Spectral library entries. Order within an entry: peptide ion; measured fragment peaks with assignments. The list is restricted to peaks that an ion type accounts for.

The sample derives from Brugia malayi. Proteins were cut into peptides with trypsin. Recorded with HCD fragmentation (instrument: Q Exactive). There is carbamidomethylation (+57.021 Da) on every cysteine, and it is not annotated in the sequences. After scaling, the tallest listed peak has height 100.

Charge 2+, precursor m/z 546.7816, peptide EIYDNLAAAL
  102.055=12 <a1>
  132.101=67 <y1>
  136.075=100 <Imm-Y>
  185.128=7 <y2-18>
  203.138=45 <y2>
  214.118=5 <int. AAA>
  215.138=35 <a2>
  225.122=6 <b2-18>
  243.133=12 <b2>
  256.164=4 <y3-18>
  299.170=7 <int. NLA>
  343.160=8 <int. DNL>
  388.185=5 <b3-18>
  393.137=21 <int. YDN>
  414.197=5 <int. DNLA>
  503.211=8 <b4-18>
  506.221=6 <int. IYDN>
  607.273=4 <a5>
  617.252=8 <b5-18>
  618.239=5 <b5-17>
  635.262=10 <b5>
  730.335=19 <b6-18>
  748.344=10 <b6>
  801.369=6 <b7-18>
  802.362=9 <b7-17>
  819.383=6 <b7>
  873.394=9 <b8-17>
  890.420=6 <b8>
  944.435=4 <b9-17>
  961.458=5 <b9>
Confidence in the match: confident

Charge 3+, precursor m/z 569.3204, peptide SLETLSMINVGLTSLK
  102.055=21 <Imm-E>
  104.053=22 <Imm-M>
  129.102=36 <y1-18>
  130.086=22 <y1-17>
  147.112=33 <y1>
  173.128=100 <a2>
  183.112=12 <b2-18>
  201.122=40 <b2>
  254.149=9 <int. GLT-18>
  260.195=12 <y2>
  271.139=6 <int. NVG>
  272.159=9 <int. GLT>
  302.170=7 <a3>
  330.164=6 <b3>
  347.227=11 <y3>
  413.200=11 <b4-18>
  431.210=6 <b4>
  448.275=19 <y4>
  561.357=8 <y5>
  613.313=7 <b6-18>
  618.378=44 <y6>
  717.443=17 <y7>
  744.352=5 <b7-18>
  814.461=7 <y8-17>
  831.488=25 <y8>
  944.570=8 <y9>
Confidence in the match: confident